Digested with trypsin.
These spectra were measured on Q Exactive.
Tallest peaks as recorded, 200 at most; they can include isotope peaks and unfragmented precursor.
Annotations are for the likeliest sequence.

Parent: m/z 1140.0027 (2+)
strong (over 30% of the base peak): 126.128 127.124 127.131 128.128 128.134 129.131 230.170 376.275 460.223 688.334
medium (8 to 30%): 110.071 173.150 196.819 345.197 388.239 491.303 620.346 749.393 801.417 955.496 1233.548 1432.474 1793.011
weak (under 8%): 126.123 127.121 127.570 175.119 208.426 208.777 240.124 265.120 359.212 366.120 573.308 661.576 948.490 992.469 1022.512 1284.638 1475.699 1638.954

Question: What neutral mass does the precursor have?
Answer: With 1.00728 as the proton mass, (m/z − 1.00728) × 2 = 2277.991 Da.

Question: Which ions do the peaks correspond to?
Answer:
126.128: tag reporter
688.334: b4
128.134: tag reporter
129.131: tag reporter
127.124: tag reporter
230.170: tag ion
127.131: tag reporter
128.128: tag reporter
460.223: b2
376.275: y1
345.197: b1
1233.548: y9-H3PO4
801.417: b5
491.303: y2
749.393: y4
620.346: y3
948.490: b6
573.308: b3
992.469: y6
127.121: tag reporter
126.123: tag reporter

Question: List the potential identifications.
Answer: [TMT6plex]-DDIDLFGS[Phospho]DNEEEDK[TMT6plex]
ID confidence: firm, 99%

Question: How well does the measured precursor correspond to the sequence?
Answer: Calculation gives m/z 1140.0039, hence an error of -1.0 ppm.